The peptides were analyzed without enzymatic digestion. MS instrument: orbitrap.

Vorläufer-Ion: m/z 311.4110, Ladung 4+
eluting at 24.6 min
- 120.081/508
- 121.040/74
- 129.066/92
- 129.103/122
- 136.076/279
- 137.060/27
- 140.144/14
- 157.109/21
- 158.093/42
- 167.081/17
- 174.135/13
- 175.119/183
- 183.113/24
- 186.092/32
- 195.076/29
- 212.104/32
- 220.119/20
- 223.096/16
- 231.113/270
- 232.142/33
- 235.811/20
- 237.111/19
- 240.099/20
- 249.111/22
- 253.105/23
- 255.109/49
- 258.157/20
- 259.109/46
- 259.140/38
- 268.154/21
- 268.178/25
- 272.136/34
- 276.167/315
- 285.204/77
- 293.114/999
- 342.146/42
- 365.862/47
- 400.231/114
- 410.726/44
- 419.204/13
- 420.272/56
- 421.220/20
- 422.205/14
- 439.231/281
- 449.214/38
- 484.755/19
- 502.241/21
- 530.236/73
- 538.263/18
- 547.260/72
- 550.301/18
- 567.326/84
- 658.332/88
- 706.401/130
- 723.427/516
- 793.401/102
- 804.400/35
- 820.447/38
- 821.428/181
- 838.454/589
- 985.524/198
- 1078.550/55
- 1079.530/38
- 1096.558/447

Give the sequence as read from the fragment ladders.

The precursor has m/z 311.4110 and charge 4+, which gives a neutral mass of 1241.615 Da.

y ladder, read from the C-terminal end, beginning with water plus a proton (19.018):
y1 175.119: +156.101 = R
y2 276.167: +101.048 = T
y3 439.231: +163.064 = Y
y4 567.326: +128.095 = K
y5 723.427: +156.101 = R
y6 838.454: +115.027 = D
y7 985.524: +147.070 = F
MH+ - last y ion: 257.10 = a gap consistent with A + W, or E + Q

Together the steps give (257.10 Da)FDRKYTR, with each open stretch written as its mass.

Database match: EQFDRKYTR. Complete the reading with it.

EQ accounts for the 257.10 gap (calc. 257.101).
Its calculated mass is 1241.615 Da, and the precursor gives 1241.615.

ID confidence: 99%
Peak annotations: 120.081 (imm. F) | 136.076 (imm. Y) | 157.109 (y1-H2O) | 158.093 (y1-NH3) | 175.119 (y1) | 220.119 (y3^2+) | 240.099 (b2-H2O) | 258.157 (y2-H2O) | 259.140 (y2-NH3) | 272.136 (int DR) | 276.167 (y2) | 285.204 (int RK) | 400.231 (int DRK) | 410.726 (y6-H2O^2+) | 419.204 (int FDR) | 421.220 (y3-H2O) | 422.205 (y3-NH3) | 439.231 (y3) | 484.755 (y7-NH3^2+) | 547.260 (int QFDR) | 550.301 (y4-NH3) | 567.326 (y4) | 706.401 (y5-NH3) | 723.427 (y5) | 804.400 (b6) | 820.447 (y6-H2O) | 821.428 (y6-NH3) | 838.454 (y6) | 985.524 (y7) | 1096.558 (y8-NH3)